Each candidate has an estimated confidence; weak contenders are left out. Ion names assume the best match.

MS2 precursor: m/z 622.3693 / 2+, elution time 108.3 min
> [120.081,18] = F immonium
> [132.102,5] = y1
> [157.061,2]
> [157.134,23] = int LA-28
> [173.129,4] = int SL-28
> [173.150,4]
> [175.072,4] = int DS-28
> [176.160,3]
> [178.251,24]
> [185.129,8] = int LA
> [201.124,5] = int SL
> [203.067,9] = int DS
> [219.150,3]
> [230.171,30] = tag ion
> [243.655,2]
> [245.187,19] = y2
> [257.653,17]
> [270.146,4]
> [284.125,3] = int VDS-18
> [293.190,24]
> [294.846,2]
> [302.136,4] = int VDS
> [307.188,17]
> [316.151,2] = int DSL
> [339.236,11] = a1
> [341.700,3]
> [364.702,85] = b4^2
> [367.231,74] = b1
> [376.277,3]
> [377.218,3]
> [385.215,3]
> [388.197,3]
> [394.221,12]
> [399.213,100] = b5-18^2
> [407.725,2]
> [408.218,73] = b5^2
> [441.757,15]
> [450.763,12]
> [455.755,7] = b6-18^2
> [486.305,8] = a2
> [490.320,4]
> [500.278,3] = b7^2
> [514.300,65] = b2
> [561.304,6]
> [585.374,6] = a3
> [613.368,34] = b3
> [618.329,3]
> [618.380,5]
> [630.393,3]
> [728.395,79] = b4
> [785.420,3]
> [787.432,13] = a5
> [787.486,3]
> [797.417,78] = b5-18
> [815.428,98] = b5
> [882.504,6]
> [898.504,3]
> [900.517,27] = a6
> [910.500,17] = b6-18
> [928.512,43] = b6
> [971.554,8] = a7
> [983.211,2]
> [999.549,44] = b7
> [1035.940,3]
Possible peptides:
1) [+229.1629]-HFVDSLALL | 0.99
Formula: C56[13C]4H95N12[15N]O15 | Calculated monoisotopic mass: 1242.7175 Da | Taxon: Desulfitobacterium hafniense | Measured neutral mass: 1242.724 Da | Order taken from the database: none

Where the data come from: Sample source (organism): Desulfitobacterium hafniense DCB-2. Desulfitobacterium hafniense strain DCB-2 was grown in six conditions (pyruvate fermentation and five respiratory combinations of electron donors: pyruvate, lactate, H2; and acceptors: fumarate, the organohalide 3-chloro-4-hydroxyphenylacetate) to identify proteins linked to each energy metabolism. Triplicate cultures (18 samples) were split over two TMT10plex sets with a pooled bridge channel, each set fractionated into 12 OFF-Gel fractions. Recorded for this sample: strain: DCB-2; material: cells; extract: OFF-Gel peptide fraction; fraction: 04. Protease used: trypsin. MS/MS on Orbitrap Fusion Lumos, fragmentation by HCD.